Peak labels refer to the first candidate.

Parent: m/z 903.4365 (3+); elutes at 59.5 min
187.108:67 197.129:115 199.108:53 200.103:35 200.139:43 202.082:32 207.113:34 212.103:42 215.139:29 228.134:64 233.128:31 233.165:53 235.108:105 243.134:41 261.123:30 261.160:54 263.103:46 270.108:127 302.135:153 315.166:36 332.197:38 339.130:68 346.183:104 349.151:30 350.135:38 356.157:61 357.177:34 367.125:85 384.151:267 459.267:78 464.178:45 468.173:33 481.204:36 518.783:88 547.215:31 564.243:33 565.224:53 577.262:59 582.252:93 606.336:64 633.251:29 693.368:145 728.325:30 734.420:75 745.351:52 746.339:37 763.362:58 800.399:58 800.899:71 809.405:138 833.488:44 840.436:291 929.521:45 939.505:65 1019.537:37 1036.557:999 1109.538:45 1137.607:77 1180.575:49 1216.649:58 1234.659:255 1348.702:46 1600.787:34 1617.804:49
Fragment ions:
m/z 187.108: b2
m/z 197.129: internal PV
m/z 199.108: internal PT
m/z 200.103: internal AQ
m/z 200.139: internal NL-CO
m/z 202.082: internal SN
m/z 207.113: internal FS-CO
m/z 212.103: internal NP
m/z 215.139: internal LE-CO
m/z 228.134: internal NL
m/z 233.165: internal FL-CO
m/z 235.108: internal FS
m/z 243.134: internal LE
m/z 261.160: internal FL
m/z 263.103: internal DF
m/z 270.108: internal PGD
m/z 302.135: b3
m/z 315.166: internal SNL
m/z 346.183: y3
m/z 349.151: internal FSN
m/z 350.135: internal DFS
m/z 357.177: internal NLE
m/z 384.151: internal PGDN
m/z 459.267: y4
m/z 464.178: internal DFSN
m/z 481.204: internal PGDNP
m/z 518.783: y9^2
m/z 582.252: internal PGDNPT
m/z 606.336: y5
m/z 633.251: b6-NH3
m/z 693.368: y6
m/z 745.351: b7-H2O
m/z 746.339: b7-NH3
m/z 763.362: b7
m/z 800.399: y15-H2O^2
m/z 800.899: y15-H2O^2+i
m/z 809.405: y15^2
m/z 840.436: y7
m/z 939.505: y8
m/z 1019.537: y9-NH3
m/z 1036.557: y9
m/z 1137.607: y10
m/z 1216.649: y11-H2O
m/z 1234.659: y11
m/z 1348.702: y12
m/z 1600.787: y15-NH3
m/z 1617.804: y15
Peptide candidates: {"SVDFSNLEAQPGDNPTPVFSFLGNR": "99%"}
Elemental formula: C120H178N32O40
Monoisotopic mass: 2707.2878 Da
Mass error: -0.1 ppm
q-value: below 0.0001
Protein: tRNA uridine 5-carboxymethylaminomethyl modification enzyme MnmG (mnmG, B6EHU8)
Neutral mass: 2707.288 Da
Order not shown by the fragments: S1-V2, F4-L7, E8-Q10, P11-D13, G23-R25

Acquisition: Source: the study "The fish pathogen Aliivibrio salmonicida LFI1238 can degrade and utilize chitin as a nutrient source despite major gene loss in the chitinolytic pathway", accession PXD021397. Organism: Aliivibrio salmonicida LFI1238. The sample: strain: LFI1238; medium: minimal medium with 1% beta-chitin as sole carbon source; time: mid-exponential phase. The protein sample was treated with trypsin for digestion. MS instrument: Q Exactive | fragmentation: HCD.